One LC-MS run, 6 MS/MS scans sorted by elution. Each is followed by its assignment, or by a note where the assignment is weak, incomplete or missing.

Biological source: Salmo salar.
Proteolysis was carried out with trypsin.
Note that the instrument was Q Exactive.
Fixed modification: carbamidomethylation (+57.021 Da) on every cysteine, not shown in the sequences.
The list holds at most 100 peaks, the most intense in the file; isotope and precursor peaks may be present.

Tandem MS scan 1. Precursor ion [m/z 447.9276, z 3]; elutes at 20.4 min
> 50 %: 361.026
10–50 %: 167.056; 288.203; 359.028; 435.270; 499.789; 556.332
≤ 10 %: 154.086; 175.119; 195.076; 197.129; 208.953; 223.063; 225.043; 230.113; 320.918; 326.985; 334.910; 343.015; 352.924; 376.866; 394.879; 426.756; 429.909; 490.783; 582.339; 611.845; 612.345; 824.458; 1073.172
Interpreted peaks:
556.33,y9^2
435.27,y7^2
288.20,y2
499.79,y8^2
175.12,y1
230.11,b2
426.76,y7-17^2
612.35,y10-17^2 isotope
611.85,y10-17^2
582.34,internal-PKRAE
490.78,y8-18^2
Proposed sequence: TQLEPKRAELR with an M+1 precursor, 99%
Formula: C57H101N19O18
Cleavages seen: 5 of 10
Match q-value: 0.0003

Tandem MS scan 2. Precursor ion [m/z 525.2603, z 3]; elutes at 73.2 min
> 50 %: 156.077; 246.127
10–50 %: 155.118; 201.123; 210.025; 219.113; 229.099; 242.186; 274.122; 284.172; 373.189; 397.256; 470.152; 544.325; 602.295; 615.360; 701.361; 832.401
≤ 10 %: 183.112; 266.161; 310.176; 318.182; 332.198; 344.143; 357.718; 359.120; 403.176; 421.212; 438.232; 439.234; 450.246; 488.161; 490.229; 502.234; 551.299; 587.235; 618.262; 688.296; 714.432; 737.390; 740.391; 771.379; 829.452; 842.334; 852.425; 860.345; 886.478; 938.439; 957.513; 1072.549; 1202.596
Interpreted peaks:
246.13,a2
156.08,y1
274.12,b2
615.36,y5
284.17,y2
373.19,b3
544.33,y4
219.11,internal-AF
242.19,internal-IK
397.26,y3
860.35,b8
344.14,internal-VED
1072.55,y10
332.20,internal-AFI
886.48,y8
266.16,y2-18
318.18,internal-VAF
359.12,internal-DAGD
714.43,y6
502.23,b4
957.51,y9
829.45,y7
842.33,b8-18
688.30,b6
357.72,y6^2
Proposed sequence: CLVEDAGDVAFIKH, 99%
Formula: C69H108N18O22S
Cleavages seen: 12 of 13
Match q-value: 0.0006

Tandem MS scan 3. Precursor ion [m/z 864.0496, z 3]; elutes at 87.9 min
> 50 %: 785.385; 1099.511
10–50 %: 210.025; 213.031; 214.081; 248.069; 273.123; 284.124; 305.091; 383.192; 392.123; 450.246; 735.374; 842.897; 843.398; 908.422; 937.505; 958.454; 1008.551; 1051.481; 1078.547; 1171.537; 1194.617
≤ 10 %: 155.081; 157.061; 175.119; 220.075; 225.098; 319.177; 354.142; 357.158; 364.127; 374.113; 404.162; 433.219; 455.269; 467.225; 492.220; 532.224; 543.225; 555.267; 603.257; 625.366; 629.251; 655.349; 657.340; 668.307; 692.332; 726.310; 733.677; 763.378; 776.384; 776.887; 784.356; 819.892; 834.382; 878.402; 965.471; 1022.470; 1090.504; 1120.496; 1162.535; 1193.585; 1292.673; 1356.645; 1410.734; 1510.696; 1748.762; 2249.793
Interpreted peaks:
785.39,y14^2
1099.51,y20^2
1171.54,y22^2
248.07,b2
843.40,y15^2 isotope
908.42,y16^2
842.90,y15^2
305.09,b3
735.37,y7
1078.55,y10
450.25,y4
284.12,internal-PGE
392.12,b4
383.19,internal-PGEV
1090.50,y20-18^2
1022.47,y18^2
965.47,y9
220.08,a2
1162.54,y22-18^2
175.12,y1
374.11,b4-18
776.89,y14-18^2 isotope
1356.65,y12
155.08,internal-PG
834.38,y15-17^2
492.22,internal-N(deam)GRY
433.22,y4-17
776.38,y14-18^2
1193.59,y11
364.13,a4
Proposed sequence: SCGSPGEVMN(deam)GRYDLTEGVEFGAR with an M+1 precursor, 90%
Formula: C107H165N31O40S2
Cleavages seen: 14 of 23
Species: Salmo salar

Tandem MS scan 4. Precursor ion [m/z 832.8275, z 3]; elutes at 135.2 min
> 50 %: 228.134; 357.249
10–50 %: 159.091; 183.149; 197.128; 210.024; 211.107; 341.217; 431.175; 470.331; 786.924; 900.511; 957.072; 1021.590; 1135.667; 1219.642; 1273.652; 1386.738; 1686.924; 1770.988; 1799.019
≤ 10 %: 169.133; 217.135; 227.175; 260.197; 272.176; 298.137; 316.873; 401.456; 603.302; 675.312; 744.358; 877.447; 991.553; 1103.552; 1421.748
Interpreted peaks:
228.13,b2
357.25,y3
341.22,b3
211.11,b2-17
1021.59,y18^2
470.33,y4
957.07,y17^2
900.51,y16^2
227.18,internal-LL
260.20,y2
Proposed sequence: VQLLELPYRGEGITMVLILPLK with an M+1 precursor, 90%
Formula: C117H199N27O30S
Cleavages seen: 8 of 21
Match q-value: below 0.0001
Species: Salmo salar

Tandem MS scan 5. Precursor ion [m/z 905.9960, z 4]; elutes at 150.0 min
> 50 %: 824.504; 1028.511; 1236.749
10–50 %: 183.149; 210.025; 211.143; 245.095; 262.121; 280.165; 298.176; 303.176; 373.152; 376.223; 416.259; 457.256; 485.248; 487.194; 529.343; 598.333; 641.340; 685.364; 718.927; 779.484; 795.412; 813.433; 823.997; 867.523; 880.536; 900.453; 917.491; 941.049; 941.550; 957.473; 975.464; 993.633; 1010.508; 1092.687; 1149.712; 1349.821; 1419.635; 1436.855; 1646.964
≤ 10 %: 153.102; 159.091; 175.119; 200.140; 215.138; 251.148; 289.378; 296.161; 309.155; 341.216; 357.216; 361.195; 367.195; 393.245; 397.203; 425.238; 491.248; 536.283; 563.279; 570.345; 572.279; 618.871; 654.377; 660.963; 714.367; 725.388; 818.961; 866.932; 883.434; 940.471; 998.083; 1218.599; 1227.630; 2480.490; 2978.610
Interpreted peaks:
1236.75,y12
1028.51,b9
824.50,y16^2 isotope
824.00,y16^2
1149.71,y11
1436.86,y14
880.54,y8
183.15,internal-PI-28
1010.51,b9-18
211.14,internal-PI
867.52,y17^2
487.19,internal-PM(ox)QN
598.33,b5
941.55,y18^2 isotope
529.34,y5
298.18,internal-SPI
779.48,y7
245.10,internal-PM(ox)
718.93,y14^2
941.05,y18^2
485.25,b4
795.41,b7-18
303.18,y3
416.26,y4
813.43,b7
373.15,internal-QPM(ox)
1092.69,y10
1349.82,y13
280.17,internal-SPI-18
900.45,b8
457.26,a4
685.36,b6
1227.63,b22-18^2
341.22,internal-NLL
175.12,y1
883.43,b8-17
215.14,internal-LT
618.87,y12^2
563.28,b10^2
251.15,internal-HL
Proposed sequence: LYAHLSQSQPM(ox)QNLLFSPISISGVLTHLLLGAR, 95%
Formula: C164H266N44O46S
Cleavages seen: 21 of 32
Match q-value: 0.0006
Species: Salmo salar

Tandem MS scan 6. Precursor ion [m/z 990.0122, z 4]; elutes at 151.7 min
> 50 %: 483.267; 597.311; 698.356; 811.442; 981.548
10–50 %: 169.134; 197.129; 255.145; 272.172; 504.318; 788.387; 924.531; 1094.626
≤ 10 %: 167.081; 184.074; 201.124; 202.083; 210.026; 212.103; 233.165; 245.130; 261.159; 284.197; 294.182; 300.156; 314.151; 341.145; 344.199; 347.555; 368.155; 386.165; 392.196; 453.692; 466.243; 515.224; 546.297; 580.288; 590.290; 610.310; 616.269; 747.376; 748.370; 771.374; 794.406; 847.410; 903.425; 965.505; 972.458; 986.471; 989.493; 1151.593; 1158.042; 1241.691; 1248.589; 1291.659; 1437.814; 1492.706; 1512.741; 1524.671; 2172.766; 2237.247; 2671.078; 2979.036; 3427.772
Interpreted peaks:
698.36,y6
981.55,y9
811.44,y7
483.27,y4
597.31,y5
924.53,y8
197.13,internal-PV
169.13,internal-PV-28
1094.63,y10
272.17,y2
255.15,y2-17
202.08,b2
233.17,internal-FL-28
344.20,internal-PVF
1437.81,y13
1241.69,y11
972.46,b9-17
794.41,y7-17
616.27,b6-18
184.07,b2-18
392.20,internal-PFF
580.29,y5-17
368.16,b4-18
515.22,b5-18
212.10,internal-NP
747.38,b7
261.16,internal-FL
386.17,b4
284.20,internal-LGI
245.13,internal-PF
466.24,y4-17
Proposed sequence: SNPSFTLNQPFFFALM(ox)DDKTQAPVFLGIITNPNPR with an M+3 precursor, 75% or SNPSFTLN(deam)QPFFFALM(ox)DDKTQAPVFLGIITNPNPR with an M+2 precursor, 5%
The 1 Da shift has two readings: isotope or deamidation.
Species: Salmo salar